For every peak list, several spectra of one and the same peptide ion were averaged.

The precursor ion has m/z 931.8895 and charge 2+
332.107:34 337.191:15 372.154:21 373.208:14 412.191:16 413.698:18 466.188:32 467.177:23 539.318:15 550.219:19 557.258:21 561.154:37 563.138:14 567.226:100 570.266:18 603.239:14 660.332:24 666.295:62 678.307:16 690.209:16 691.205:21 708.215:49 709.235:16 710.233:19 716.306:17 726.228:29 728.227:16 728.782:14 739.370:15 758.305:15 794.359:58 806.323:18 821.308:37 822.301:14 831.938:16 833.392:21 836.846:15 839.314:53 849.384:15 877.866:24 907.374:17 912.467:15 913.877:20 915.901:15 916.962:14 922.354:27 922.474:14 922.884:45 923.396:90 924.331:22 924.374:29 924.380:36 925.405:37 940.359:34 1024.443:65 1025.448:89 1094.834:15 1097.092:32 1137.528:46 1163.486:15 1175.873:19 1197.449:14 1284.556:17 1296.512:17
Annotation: {"466.188": "y3", "567.226": "y4", "666.295": "y5", "794.359": "y6", "923.396": "y7", "1024.443": "y8", "1137.528": "y9", "332.107": "b3", "726.228": "b6", "839.314": "b7", "940.359": "b8", "1197.449": "b10", "1296.512": "b11", "550.219": "y4-NH3", "561.154": "b5-H2O", "708.215": "b6-H2O", "821.308": "b7-H2O", "922.354": "b8-H2O", "922.884": "parent-H2O^2", "822.301": "b7-H2O iso1"}
Possible sequences:
  ESDC(+57.02)SFLTEQVTC(+57.02)MR	very high
Calculated mass: 1861.7645 Da
Backbone bonds with an ion: 8 of 14

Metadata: The sample was prepared from Zea mays. The peptide ions were fragmented by CID.